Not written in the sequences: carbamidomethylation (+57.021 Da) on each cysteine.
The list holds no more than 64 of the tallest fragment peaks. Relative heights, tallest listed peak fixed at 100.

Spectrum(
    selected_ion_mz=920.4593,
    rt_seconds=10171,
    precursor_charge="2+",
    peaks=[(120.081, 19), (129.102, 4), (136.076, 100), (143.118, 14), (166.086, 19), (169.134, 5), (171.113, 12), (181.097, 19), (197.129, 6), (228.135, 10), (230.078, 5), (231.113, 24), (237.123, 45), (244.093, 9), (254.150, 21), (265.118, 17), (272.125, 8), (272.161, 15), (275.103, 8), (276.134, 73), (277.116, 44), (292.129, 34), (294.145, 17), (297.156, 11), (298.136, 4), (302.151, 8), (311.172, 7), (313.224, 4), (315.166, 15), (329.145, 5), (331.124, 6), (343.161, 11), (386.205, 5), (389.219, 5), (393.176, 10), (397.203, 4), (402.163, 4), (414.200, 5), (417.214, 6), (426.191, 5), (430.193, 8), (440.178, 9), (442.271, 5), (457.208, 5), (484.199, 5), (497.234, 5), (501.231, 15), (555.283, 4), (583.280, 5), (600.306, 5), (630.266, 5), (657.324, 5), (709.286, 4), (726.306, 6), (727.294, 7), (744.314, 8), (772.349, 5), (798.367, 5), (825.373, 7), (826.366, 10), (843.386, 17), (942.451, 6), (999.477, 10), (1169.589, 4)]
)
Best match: AN[+0.9840]GVATDNVVGLGLTYQF (prob. 95%)
Mods: deamidation on N2; Formula: C82H126N20O28; Monoisotopic mass: 1838.9050 Da; Bond coverage: 12 of 17; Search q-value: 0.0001; Precursor neutral mass: 1838.904 Da
Annotation: 136.076 (Y immonium); 276.134 (y2-H2O); 277.116 (y2-NH3); 254.150 (internal VAT-H2O); 120.081 (F immonium); 166.086 (y1); 843.386 (b9); 294.145 (y2); 315.166 (a4); 272.161 (internal VAT); 343.161 (b4); 999.477 (b11); 228.135 (internal GVA); 393.176 (internal TYQ); 826.366 (b9-NH3); 244.093 (b3); 440.178 (y3-NH3); 272.125 (internal N[+0.9840]GV); 744.314 (b8); 430.193 (internal TDNV); 825.373 (b9-H2O); 727.294 (b8-NH3); 942.451 (b10); 331.124 (internal TDN); 726.306 (b8-H2O); 630.266 (b7); 457.208 (y3); 329.145 (internal DNV); 386.205 (a5); 497.234 (b6-H2O); 414.200 (b5); 1169.589 (b13); 402.163 (internal ATDN)

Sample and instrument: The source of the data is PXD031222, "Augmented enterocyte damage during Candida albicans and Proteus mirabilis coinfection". The study's record names Candida albicans and Proteus mirabilis HI4320. Conditions of this sample: strain: HI4320; medium: KBM cell culture medium; treatment: none (unconditioned medium); time: 5 h. Digested with trypsin. Tandem mass spectra were obtained on Q Exactive HF.